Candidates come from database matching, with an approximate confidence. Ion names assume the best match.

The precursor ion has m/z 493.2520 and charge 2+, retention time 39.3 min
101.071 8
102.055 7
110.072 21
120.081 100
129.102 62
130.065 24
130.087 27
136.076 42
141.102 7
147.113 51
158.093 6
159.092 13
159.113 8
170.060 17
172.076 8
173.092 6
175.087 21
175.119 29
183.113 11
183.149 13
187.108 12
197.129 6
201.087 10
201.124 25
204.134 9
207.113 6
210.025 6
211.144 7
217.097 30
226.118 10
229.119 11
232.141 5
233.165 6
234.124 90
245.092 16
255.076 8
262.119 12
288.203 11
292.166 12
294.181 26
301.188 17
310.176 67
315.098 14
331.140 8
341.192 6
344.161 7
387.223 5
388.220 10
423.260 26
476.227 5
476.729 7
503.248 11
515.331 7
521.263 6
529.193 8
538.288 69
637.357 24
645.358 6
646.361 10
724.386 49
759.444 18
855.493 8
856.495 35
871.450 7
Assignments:
147.113,y1
310.176,y2
423.260,y3
538.288,y4
637.357,y5
724.386,y6
871.450,y7
262.119,b2
129.102,y1-18
130.087,y1-17
292.166,y2-18
521.263,y4-17
245.092,b2-17
331.140,b3-18
234.124,a2
159.113,int(SV-28)
187.108,int(SV)
201.124,int(N(deam)L-28)
229.119,int(N(deam)L)
120.081,F immonium
136.076,Y immonium
Ranking:
- NFSVN(deam)LYK, 0.99
Molecular formula: C46H68N10O14
Intensity explained: 59%
Bond coverage: 7 of 7
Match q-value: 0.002
Organism: Homo sapiens
Order not shown by the fragments: none

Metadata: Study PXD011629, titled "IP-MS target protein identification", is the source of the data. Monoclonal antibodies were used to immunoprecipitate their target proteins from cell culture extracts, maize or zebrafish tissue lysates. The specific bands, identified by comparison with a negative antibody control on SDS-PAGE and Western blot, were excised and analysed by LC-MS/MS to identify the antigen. Sample conditions: material: SDS-PAGE gel band of immunoprecipitate; treatment: immunoprecipitation with monoclonal antibody; extract: antibody pull-down, in-gel digest. The enzyme used for digestion was trypsin. Acquired with HCD fragmentation.